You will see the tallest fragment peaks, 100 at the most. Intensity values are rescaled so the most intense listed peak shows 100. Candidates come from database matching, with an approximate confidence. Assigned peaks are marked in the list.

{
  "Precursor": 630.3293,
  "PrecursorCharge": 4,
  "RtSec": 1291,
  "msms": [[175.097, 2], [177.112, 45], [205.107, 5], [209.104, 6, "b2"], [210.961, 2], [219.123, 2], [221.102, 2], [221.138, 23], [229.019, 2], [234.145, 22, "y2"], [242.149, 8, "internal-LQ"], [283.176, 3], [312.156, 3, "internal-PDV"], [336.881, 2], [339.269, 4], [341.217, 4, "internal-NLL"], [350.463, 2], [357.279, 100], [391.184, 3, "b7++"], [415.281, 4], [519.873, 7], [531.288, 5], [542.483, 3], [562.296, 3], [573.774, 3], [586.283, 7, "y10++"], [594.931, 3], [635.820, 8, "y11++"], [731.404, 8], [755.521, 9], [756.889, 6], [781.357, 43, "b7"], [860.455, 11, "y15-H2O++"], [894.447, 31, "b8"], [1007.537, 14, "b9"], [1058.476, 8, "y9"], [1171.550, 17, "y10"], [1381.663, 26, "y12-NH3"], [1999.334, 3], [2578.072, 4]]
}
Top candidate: AHPDVFNLLLQVLDEGH(cam)LTDSK
Confidence in the match: very low, 25%
Observed mass: 2517.288 Da

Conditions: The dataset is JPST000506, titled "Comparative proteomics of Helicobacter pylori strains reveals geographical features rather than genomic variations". Experimental condition: organism: Helicobacter pylori. Protein digestion was performed with trypsin.